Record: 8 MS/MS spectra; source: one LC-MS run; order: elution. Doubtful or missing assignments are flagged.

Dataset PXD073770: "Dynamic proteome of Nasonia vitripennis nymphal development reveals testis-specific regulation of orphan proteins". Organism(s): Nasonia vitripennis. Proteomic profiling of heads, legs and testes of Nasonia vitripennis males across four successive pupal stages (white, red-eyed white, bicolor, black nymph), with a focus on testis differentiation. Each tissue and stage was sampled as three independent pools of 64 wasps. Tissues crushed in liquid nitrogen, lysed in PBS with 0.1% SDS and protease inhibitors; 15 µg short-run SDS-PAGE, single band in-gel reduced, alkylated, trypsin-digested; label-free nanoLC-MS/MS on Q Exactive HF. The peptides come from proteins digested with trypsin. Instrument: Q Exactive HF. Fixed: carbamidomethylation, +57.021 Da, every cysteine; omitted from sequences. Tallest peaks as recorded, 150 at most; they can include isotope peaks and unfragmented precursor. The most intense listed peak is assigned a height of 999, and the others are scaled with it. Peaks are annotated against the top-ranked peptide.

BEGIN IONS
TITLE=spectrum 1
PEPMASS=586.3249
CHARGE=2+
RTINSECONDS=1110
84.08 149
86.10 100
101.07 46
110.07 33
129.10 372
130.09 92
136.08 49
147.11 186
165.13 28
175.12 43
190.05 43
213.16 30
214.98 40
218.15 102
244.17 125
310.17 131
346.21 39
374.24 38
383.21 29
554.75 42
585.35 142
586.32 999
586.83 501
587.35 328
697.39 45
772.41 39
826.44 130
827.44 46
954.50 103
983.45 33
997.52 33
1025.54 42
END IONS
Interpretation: no peptide assigned

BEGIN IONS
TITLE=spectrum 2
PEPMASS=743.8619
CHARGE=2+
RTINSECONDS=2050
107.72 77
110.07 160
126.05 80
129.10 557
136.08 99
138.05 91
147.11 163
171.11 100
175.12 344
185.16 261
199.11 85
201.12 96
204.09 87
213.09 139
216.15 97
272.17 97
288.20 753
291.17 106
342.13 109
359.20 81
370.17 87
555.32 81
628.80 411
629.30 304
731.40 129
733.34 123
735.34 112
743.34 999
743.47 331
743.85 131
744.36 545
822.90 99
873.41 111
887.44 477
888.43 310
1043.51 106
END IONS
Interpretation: unassigned

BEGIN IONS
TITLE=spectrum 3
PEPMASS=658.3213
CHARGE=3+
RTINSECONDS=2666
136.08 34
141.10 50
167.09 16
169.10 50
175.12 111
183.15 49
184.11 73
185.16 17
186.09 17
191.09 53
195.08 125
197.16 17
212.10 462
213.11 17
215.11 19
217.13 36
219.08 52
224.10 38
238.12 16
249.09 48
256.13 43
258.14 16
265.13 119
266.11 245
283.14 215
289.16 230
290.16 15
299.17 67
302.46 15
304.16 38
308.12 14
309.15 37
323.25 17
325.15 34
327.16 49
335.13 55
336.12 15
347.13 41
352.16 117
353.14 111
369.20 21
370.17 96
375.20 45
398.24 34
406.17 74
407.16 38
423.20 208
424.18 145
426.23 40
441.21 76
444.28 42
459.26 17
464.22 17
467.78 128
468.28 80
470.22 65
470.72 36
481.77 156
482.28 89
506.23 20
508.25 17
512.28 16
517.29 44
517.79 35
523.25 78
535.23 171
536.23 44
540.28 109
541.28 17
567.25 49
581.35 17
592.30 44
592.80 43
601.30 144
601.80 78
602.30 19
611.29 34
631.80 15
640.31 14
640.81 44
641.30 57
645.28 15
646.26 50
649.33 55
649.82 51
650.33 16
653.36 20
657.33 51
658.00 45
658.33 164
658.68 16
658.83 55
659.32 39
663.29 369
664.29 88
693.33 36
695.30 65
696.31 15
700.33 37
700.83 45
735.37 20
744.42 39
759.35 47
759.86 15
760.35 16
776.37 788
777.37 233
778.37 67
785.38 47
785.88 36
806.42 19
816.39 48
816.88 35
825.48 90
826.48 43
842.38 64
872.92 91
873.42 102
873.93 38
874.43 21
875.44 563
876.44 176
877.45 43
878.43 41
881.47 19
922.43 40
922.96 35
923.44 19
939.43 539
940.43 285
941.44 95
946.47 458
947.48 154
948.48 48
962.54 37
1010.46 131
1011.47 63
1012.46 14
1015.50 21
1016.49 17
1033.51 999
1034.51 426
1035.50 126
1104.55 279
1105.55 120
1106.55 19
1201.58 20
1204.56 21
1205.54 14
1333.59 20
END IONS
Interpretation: not identified
Seems to contain ions of: KVLNAIEGHAPFQYDNR [z=3] - y1 175.12, y2 289.16, y4 567.25, b8 825.48, y6 842.38, y7 939.43, b9 962.54, y11 1333.59

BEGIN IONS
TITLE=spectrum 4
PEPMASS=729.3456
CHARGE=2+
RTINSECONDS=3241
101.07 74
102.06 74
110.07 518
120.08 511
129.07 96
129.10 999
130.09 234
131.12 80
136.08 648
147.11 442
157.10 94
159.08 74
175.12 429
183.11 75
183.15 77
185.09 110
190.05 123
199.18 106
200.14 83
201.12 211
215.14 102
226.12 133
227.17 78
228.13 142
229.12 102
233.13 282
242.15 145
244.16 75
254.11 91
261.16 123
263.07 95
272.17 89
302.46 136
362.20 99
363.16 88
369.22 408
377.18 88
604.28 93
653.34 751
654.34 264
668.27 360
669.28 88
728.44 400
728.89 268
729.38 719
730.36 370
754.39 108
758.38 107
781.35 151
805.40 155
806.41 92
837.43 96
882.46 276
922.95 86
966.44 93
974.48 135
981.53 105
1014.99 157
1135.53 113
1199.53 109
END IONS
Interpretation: unassigned

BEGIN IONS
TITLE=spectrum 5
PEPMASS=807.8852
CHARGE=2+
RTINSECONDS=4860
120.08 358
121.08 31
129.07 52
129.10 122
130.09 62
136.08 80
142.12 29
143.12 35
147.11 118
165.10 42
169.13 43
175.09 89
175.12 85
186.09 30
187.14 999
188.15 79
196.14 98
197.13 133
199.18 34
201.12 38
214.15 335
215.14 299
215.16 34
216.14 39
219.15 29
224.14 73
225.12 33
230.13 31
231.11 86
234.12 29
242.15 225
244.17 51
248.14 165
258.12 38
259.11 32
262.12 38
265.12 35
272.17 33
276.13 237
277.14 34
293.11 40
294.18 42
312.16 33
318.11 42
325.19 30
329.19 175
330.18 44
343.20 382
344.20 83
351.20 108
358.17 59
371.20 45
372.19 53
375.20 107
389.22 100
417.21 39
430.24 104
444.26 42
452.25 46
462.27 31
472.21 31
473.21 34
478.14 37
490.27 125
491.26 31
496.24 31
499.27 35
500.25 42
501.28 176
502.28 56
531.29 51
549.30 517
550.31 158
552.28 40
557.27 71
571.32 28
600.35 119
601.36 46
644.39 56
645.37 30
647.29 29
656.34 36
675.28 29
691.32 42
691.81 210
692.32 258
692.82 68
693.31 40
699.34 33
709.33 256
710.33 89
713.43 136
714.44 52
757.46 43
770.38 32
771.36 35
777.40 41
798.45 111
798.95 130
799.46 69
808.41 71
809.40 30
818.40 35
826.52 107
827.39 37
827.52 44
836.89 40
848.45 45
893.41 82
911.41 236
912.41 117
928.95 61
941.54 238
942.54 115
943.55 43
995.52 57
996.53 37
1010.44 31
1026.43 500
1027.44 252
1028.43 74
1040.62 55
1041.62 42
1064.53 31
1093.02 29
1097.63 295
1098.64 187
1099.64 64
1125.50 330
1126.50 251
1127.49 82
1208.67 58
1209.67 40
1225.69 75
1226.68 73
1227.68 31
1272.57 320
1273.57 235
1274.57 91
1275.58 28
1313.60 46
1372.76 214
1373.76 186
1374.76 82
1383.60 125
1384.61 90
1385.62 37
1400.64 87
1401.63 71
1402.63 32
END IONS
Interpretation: unassigned

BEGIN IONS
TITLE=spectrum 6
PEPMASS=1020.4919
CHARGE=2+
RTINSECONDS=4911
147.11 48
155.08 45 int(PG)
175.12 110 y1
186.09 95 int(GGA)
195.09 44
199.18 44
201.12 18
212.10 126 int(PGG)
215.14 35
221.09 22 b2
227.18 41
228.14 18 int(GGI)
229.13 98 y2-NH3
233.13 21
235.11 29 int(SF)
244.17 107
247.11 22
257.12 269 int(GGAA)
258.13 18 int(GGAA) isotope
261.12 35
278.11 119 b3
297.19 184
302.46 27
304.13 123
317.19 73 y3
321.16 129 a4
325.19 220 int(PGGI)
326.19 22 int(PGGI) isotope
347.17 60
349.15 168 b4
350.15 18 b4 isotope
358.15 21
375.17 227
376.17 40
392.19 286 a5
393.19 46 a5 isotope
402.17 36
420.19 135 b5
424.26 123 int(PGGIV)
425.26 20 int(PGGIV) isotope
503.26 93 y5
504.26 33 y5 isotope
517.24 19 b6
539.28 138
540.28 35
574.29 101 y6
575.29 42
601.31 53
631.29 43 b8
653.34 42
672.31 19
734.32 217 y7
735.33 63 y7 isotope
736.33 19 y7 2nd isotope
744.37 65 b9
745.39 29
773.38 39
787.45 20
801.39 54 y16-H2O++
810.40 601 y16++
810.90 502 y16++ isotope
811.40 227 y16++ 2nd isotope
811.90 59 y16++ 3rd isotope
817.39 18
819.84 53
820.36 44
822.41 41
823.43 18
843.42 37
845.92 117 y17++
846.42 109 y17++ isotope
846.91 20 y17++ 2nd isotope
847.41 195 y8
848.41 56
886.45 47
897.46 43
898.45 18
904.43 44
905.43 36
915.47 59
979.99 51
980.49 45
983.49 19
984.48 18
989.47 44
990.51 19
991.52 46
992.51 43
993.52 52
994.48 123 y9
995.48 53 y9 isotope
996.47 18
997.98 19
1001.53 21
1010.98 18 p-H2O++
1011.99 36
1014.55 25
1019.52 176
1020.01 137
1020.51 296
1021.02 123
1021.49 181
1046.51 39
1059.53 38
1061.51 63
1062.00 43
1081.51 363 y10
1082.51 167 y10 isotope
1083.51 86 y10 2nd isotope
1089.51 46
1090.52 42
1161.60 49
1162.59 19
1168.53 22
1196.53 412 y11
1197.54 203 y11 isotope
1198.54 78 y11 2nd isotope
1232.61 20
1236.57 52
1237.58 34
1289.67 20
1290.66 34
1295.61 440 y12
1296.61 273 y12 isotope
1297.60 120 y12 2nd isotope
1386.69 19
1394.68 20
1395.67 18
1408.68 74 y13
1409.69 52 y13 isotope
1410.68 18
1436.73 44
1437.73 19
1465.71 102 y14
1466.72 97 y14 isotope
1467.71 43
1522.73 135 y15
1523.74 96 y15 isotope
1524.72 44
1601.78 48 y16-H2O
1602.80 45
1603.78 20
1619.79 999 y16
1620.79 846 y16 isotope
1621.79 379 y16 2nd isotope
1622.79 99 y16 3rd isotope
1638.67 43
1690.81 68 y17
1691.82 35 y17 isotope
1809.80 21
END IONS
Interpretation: YGGAAPGGIVDSFLCAGEAAR as its M+1 isotope, 90%

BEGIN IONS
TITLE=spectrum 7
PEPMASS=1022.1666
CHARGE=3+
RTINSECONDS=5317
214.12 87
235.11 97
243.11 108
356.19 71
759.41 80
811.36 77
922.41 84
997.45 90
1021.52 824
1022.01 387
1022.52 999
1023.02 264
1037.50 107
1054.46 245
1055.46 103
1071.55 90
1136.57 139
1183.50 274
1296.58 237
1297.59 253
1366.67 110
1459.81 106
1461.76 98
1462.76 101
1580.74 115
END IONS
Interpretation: unassigned

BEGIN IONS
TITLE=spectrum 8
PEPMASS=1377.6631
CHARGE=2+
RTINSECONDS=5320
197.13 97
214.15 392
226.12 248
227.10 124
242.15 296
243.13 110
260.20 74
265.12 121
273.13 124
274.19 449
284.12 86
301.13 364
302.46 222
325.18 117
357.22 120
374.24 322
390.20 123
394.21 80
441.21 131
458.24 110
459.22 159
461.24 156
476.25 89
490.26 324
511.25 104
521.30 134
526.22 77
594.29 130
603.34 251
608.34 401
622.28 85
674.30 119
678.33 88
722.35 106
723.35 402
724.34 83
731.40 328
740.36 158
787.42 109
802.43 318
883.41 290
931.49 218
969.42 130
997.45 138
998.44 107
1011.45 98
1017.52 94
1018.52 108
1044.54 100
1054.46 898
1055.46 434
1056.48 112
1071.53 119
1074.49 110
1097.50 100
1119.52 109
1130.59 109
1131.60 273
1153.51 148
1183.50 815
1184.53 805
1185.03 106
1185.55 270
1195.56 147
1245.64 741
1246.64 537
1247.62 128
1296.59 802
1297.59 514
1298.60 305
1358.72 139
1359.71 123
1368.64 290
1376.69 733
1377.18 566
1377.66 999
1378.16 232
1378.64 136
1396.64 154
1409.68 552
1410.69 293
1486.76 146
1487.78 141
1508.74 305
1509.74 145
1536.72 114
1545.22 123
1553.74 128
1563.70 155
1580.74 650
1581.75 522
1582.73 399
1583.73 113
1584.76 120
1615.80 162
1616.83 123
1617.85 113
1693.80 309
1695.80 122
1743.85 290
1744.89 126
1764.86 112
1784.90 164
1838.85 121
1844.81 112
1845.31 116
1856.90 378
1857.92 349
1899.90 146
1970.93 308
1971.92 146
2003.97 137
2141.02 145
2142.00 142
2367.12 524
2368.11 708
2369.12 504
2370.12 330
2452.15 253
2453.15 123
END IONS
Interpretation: none found